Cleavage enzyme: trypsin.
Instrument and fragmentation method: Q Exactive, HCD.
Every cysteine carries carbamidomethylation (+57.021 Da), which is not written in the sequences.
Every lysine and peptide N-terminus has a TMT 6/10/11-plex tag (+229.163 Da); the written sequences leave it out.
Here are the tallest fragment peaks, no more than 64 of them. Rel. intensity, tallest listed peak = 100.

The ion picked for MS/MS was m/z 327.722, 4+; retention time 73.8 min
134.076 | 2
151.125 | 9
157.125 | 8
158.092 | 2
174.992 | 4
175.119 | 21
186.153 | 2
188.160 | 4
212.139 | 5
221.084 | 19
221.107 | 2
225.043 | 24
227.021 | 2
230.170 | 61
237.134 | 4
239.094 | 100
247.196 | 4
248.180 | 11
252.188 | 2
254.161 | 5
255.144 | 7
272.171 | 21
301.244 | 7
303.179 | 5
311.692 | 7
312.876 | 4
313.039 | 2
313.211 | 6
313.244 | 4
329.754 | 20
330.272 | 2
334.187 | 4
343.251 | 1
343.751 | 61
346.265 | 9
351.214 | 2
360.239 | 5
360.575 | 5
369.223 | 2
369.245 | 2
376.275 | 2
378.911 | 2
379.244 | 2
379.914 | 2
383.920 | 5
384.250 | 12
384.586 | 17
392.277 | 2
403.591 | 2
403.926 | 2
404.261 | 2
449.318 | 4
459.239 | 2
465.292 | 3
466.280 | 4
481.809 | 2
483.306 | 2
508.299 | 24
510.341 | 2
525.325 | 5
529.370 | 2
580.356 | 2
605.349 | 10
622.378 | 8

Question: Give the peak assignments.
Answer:
* 175.12 = y1
* 272.17 = y2
* 525.33 = y4
* 622.38 = y5
* 311.69 = y5++
* 343.75 = b2++
* 392.28 = b3++
* 158.09 = y1-NH3
* 254.16 = y2-H2O
* 255.14 = y2-NH3
* 508.30 = y4-NH3
* 605.35 = y5-NH3
* 303.18 = y5-NH3++
* 481.81 = y6-NH3++
* 510.34 = b5-NH3++
* 301.24 = a1
* 351.21 = PPR internal
* 230.17 = intact tag

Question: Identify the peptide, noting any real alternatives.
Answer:
- VKPPRPR | 95%

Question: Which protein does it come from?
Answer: Band 4.1-like protein 1 (EPB41L1, Q9H4G0), residues 568 to 574.

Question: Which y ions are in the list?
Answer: y1, y2, y4 and y5.

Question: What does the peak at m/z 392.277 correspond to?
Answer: The peak at m/z 392.277 is the ion b3++, which here means the first 3 residues (VKP), charge 2+.